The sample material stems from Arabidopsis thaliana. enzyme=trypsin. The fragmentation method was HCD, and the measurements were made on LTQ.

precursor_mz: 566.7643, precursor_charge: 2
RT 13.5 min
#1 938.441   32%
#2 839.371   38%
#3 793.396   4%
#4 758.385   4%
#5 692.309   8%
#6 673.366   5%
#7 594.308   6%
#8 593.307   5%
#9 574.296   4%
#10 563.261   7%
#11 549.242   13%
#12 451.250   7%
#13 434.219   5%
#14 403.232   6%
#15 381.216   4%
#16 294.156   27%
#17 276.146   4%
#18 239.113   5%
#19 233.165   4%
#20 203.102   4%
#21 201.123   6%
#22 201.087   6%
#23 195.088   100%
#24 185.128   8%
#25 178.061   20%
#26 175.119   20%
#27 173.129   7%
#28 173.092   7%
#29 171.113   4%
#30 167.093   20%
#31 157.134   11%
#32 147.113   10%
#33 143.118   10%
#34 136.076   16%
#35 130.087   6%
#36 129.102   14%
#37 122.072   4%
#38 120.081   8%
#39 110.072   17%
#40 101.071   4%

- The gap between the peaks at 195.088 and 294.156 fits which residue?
  The separation is 99.068, consistent with valine (V) at residue mass 99.068.

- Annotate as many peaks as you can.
  immonium Q at 101.071; immonium H at 110.072; immonium F at 120.081; a2 at 167.093; y1 at 175.119; b2 at 195.088; b3-H2O at 276.146; b3 at 294.156; y3 at 434.219; y4 at 563.261; y5 at 692.309; y6 at 839.371; y7 at 938.441

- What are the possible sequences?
  GHVFEEMQR (confident)

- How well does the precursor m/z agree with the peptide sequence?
  From the calculated m/z, 566.7638, an error of +0.8 ppm follows.